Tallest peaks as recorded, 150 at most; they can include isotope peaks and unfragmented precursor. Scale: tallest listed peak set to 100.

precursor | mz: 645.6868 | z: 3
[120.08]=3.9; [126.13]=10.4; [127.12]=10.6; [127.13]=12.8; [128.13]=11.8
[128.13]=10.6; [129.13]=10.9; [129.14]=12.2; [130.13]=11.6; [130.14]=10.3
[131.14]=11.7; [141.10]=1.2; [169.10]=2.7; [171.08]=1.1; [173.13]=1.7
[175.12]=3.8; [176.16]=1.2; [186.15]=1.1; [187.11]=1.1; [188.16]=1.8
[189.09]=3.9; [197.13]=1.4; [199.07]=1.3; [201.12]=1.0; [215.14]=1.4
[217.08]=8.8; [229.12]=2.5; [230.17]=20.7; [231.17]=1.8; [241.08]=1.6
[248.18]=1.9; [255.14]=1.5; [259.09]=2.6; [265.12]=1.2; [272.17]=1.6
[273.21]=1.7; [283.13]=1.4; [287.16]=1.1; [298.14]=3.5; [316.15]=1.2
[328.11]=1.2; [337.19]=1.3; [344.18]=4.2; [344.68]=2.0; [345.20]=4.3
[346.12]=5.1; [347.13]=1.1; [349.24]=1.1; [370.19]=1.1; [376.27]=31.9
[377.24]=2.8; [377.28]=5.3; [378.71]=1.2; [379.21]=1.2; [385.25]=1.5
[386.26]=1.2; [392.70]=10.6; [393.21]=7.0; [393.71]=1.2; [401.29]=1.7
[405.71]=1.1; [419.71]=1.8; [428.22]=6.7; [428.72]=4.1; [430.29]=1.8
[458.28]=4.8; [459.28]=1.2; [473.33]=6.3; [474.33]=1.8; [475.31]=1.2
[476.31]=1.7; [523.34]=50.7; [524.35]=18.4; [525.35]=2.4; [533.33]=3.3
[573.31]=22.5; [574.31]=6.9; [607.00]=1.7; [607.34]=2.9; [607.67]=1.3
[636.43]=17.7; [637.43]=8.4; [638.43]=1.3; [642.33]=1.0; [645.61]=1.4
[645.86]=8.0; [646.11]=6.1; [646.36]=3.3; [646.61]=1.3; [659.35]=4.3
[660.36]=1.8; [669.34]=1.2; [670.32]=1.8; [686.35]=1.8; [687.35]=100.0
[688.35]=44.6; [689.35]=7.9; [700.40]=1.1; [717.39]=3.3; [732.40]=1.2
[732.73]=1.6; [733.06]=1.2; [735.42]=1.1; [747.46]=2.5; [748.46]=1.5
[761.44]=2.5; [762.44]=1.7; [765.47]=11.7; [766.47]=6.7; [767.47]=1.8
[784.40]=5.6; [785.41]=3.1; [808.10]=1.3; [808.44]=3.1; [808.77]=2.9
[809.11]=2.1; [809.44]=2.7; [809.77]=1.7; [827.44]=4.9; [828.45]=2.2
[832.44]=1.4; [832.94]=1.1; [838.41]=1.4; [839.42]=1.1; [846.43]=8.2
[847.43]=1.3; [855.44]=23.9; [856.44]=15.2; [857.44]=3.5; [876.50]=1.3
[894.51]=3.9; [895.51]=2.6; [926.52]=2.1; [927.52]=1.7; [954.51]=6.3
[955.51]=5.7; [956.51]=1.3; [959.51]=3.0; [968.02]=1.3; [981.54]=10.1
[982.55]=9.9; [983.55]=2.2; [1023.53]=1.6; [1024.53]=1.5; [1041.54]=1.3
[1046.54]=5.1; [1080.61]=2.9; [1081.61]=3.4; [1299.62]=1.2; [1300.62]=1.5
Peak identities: 376.27 y1 +K[+229.1629] | 523.34 y2 +F | 636.43 y3 +I | 765.47 y4 +E | 894.51 y5 +E | 981.54 y6 +S | 1080.61 y7 +V | 345.20 b1 +[+229.1629]-D | 458.28 b2 +I | 573.31 b3 +D | 687.35 b4 +N | 784.40 b5 +P | 855.44 b6 +A | 954.51 b7 +V | 1041.54 b8 +S | 1299.62 b10 +EE | 747.46 y4-H2O | 876.50 y5-H2O | 669.34 b4-H2O | 670.32 b4-NH3 | 838.41 b6-NH3 | 1023.53 b8-H2O | 430.29 a2 | 659.35 a4 | 827.44 a6 | 926.52 a7 | 141.10 int PA-CO | 169.10 int PA | 187.11 int VS | 189.09 int SE-CO | 199.07 int SE-H2O | 201.12 int ID-CO | 217.08 int SE | 229.12 int ID | 241.08 int EE-H2O | 259.09 int EE | 298.14 int VSE-H2O | 316.15 int VSE | 328.11 int SEE-H2O | 346.12 int SEE | 120.08 imm F | 230.17 cleaved tag | 126.13 tag reporter | 127.12 tag reporter | 127.13 tag reporter | 128.13 tag reporter | 128.13 tag reporter | 129.13 tag reporter | 129.14 tag reporter | 130.13 tag reporter | 130.14 tag reporter | 131.14 tag reporter | 231.17 cleaved tag isotope | 347.13 int SEE isotope | 377.28 y1 isotope | 459.28 b2 isotope | 524.35 y2 isotope | 525.35 y2 2nd isotope | 574.31 b3 isotope | 637.43 y3 isotope | 638.43 y3 2nd isotope | 660.36 a4 isotope | 688.35 b4 isotope | 689.35 b4 2nd isotope | 748.46 y4-H2O isotope | 766.47 y4 isotope | 767.47 y4 2nd isotope | 785.41 b5 isotope | 828.45 a6 isotope | 839.42 b6-NH3 isotope | 856.44 b6 isotope | 857.44 b6 2nd isotope | 895.51 y5 isotope | 927.52 a7 isotope | 955.51 b7 isotope | 956.51 b7 2nd isotope | 982.55 y6 isotope | 983.55 y6 2nd isotope | 1024.53 b8-H2O isotope | 1081.61 y7 isotope | 1300.62 b10 isotope
Candidate peptides:
1) [+229.1629]-DIDNPAVSEEIFK[+229.1629] (confidence 99%)
Mods: a TMT 6/10/11-plex tag on the N-terminus and a TMT 6/10/11-plex tag on K13
Monoisotopic mass: 1934.0403 Da
Precursor mass error: -0.9 ppm
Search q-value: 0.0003
Protein: GH10366p (dSLC5A2, Q961Q9)
Protein's organism: Drosophila melanogaster
Observed mass: 1934.039 Da
Order taken from the database: none

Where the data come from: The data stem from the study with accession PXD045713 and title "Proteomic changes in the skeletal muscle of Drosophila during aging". The material is from Drosophila melanogaster. The sample: run type: fraction series; strain: w1118; material: thorax (skeletal muscle), male; mixed conditions: age 1 week and 8 weeks; fraction: 4. Peptides were generated by digestion with trypsin. Data were collected with HCD fragmentation on Orbitrap Fusion.